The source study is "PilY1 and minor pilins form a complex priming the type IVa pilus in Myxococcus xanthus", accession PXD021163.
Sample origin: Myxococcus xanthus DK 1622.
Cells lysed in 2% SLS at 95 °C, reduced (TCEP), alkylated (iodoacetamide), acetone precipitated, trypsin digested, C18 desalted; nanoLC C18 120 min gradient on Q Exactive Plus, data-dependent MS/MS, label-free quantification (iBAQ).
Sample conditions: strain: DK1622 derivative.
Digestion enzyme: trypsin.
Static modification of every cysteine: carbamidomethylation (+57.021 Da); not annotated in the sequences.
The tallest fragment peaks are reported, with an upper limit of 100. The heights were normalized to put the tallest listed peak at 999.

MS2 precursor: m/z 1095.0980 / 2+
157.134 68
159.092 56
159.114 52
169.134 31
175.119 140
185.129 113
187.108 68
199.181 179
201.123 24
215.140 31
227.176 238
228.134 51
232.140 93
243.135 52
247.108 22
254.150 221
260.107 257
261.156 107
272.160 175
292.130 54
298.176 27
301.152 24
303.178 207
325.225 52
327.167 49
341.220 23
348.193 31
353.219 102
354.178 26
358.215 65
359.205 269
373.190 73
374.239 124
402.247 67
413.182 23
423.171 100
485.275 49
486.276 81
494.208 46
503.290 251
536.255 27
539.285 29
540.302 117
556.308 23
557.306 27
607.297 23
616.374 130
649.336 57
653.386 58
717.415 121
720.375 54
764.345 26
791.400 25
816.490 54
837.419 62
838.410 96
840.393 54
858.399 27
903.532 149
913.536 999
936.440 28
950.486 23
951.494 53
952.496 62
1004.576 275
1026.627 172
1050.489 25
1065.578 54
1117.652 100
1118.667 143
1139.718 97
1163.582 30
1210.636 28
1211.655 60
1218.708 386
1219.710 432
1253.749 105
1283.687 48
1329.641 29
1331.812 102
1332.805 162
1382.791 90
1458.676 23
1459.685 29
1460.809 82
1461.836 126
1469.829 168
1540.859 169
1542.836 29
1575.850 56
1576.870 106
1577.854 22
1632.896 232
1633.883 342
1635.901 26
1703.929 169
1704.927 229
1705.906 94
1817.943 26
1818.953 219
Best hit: LIMQYASENLIPVTLELGGK
Estimated probability: 99%
Modifications: none; Chemical formula: C99H165N23O30S; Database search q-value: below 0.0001; Protein match: Aldehyde dehydrogenase family protein (MXAN_5040, Q1D2C8); Protein positions: 247-266; Taxon: Myxococcus xanthus; Neutral mass: 2188.181 Da; Order not fixed by the main ion series: G18-K20
Identified fragments: y(3) at 261.16 | y(4) at 374.24 | y(5) at 503.29 | y(6) at 616.37 | y(7) at 717.42 | y(8) at 816.49 | y(9) at 913.54 | y(10) at 1026.63 | y(11) at 1139.72 | y(12) at 1253.75 | y(13) at 1382.79 | y(14) at 1469.83 | y(15) at 1540.86 | y(16) at 1703.93 | b(2) at 227.18 | b(3) at 358.22 | b(4) at 486.28 | b(5) at 649.34 | b(6) at 720.38 | b(8) at 936.44 | b(9) at 1050.49 | b(10) at 1163.58 | y(2)-NH3 at 187.11 | y(5)-H2O at 485.28 | a(2) at 199.18 | internal-LGG at 228.13 | internal-PVT at 298.18 | internal-NLI at 341.22 | internal-IMQ at 373.19 | internal-MQY at 423.17 | internal-MQYA at 494.21 | internal-IMQY at 536.26 | internal-PVTLE at 540.30 | internal-PVTLEL at 653.39 | y(16) iso1 at 1704.93
Looks chimeric with: ALSVNAGDEITLTSSLLTVAGR (2+, m/z 1094.60): y(1) at 175.12 | b(2) at 185.13 | y(2) at 232.14 | b(3) at 272.16 | y(3) at 303.18 | y(4) at 402.25 | b(6) at 556.31 | y(9) at 903.53 | y(10) at 1004.58 | y(11) at 1117.65 | y(12) at 1218.71